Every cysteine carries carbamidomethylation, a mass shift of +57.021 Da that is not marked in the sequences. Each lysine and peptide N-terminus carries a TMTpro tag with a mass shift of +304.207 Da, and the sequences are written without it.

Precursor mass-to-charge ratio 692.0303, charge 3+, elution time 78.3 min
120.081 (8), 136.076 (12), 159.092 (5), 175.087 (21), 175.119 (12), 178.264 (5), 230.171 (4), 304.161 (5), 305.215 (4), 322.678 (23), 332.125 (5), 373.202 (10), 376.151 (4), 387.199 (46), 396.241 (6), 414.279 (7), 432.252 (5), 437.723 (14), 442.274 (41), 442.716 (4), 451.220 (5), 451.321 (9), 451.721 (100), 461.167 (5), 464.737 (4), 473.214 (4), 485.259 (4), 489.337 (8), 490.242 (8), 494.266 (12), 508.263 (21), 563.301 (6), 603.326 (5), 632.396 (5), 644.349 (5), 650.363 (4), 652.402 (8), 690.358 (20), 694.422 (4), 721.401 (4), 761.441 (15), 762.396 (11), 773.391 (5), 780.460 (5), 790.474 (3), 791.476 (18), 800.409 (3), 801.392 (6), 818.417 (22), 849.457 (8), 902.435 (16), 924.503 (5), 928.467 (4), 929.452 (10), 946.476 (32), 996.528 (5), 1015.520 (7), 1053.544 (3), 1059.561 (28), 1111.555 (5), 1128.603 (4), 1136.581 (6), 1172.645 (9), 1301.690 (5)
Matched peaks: {"175.119": "y1", "304.161": "y2", "490.242": "y3", "603.326": "y4", "690.358": "y5", "818.417": "y6", "946.476": "y7", "1059.561": "y8", "1172.645": "y9", "1301.690": "y10", "442.274": "b1", "644.349": "b2", "322.678": "b2^2", "773.391": "b3", "387.199": "b3^2", "902.435": "b4", "451.721": "b4^2", "1015.520": "b5", "508.263": "b5^2", "1128.603": "b6", "473.214": "y3-NH3", "800.409": "y6-H2O", "801.392": "y6-NH3", "928.467": "y7-H2O", "929.452": "y7-NH3", "464.737": "y7-H2O^2", "442.716": "b4-H2O^2", "414.279": "a1", "332.125": "internal-W[Oxidation]E", "461.167": "internal-W[Oxidation]EE", "485.259": "internal-EEIL", "159.092": "W immonium", "305.215": "intact tag"}
Proposed sequence: HW[Oxidation]EEILQQSLWER, 90%
Modified residues: oxidation on W2
Calculated monoisotopic mass: 2073.0604 Da
Bonds covered: 12 of 12
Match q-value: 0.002

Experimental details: organism=Mus musculus. Conditions of this sample: material: heart. The protease here was trypsin. Fragmentation: HCD; instrument: Orbitrap Fusion Lumos.